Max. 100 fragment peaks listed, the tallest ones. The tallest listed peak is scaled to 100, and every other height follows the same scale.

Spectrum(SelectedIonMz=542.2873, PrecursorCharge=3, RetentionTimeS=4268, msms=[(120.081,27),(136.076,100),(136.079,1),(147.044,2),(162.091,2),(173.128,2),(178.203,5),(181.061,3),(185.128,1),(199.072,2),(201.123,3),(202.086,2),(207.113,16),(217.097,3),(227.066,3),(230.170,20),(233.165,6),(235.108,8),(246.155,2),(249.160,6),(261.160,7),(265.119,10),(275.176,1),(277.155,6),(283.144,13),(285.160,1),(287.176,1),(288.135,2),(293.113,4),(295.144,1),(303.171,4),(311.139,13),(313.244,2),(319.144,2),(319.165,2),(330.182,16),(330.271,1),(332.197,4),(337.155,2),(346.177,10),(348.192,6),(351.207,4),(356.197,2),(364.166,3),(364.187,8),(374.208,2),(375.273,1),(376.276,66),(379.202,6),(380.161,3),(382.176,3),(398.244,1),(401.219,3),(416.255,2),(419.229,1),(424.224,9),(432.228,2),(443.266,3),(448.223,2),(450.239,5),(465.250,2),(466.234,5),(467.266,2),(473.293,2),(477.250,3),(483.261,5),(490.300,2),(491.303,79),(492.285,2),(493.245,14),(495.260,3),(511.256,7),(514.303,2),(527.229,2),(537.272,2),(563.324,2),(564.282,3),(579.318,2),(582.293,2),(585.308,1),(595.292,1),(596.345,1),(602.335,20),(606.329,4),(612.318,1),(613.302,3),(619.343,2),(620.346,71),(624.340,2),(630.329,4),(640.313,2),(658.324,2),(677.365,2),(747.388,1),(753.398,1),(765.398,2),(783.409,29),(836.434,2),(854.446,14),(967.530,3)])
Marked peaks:
y1 +K(+229.16) 376.28
y2 +D 491.30
y2++ 246.16
y3 +E 620.35
y4 +Y 783.41
y5 +A 854.45
y6 +L 967.53
b2 +FS 235.11
b3 +L 348.19
b4 +Y 511.26
b5 +F 658.32
y2-H2O 473.29
y3-H2O 602.34
y4-H2O 765.40
y5-H2O 836.43
y8-H2O++ 630.33
b2-H2O 217.10
b3-H2O 330.18
b4-H2O 493.25
b5-H2O 640.31
b6-H2O 753.40
a2 207.11
a4 483.26
int. SL-CO 173.13
int. LA 185.13
int. SL 201.12
int. FL-CO 233.17
int. LY-CO 249.16
int. FL 261.16
int. YE-CO 265.12
int. LY 277.16
int. YF-CO 283.14
int. YE 293.11
int. YF 311.14
int. FLA 332.20
int. SLY-H2O 346.18
int. SLY 364.19
int. LYF 424.22
int. YFLA 495.26
imm. F 120.08
imm. Y 136.08
tag ion 230.17
Candidate sequences:
- FSLYFLAYEDK(+229.16), probability 0.99
Elemental formula: C77[13C]4H114N13[15N]O21 | Error: +0.8 ppm | Backbone bonds with an ion: 9 of 10 | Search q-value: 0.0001 | Species: Mus musculus | Measured neutral mass: 1623.840 Da

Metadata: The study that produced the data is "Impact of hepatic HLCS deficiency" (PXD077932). Species of origin: Mus musculus. Conditions of this sample: run type: fraction series; material: liver; genotype: Hlcs floxed; time: 24 h fasted; tmt mix: eGFP-injected control and iCre-injected Hlcs liver knockout; fraction: 8. The sample was digested using trypsin. Setup: Orbitrap Fusion Lumos, HCD.